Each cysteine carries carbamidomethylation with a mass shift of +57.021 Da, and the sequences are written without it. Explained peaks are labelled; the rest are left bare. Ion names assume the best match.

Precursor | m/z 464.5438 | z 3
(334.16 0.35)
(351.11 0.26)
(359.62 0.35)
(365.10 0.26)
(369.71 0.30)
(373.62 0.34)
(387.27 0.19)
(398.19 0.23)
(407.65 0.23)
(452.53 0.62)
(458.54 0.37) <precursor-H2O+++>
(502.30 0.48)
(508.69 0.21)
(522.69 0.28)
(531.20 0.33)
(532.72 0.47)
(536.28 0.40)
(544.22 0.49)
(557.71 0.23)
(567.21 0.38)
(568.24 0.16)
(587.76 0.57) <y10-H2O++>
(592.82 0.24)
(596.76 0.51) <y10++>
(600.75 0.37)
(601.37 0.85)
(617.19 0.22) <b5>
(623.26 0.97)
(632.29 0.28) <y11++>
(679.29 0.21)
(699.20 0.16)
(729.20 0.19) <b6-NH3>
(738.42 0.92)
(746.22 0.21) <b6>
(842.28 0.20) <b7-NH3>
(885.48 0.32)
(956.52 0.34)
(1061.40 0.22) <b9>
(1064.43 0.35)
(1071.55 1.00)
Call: QASYEEIMAALK plus a calcium ion in place of two protons (+37.947 Da), site not determined
Confidence: low

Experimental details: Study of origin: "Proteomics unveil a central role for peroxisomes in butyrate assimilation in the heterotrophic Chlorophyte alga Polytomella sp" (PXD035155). organism=Polytomella sp. SAG 198.80. Experimental condition: strain: SAG 198.80; material: cells; medium: HBP medium with butyrate (1 gC/L); time: exponential growth phase. The enzyme used for digestion was trypsin. Spectra were acquired on Q Exactive HF.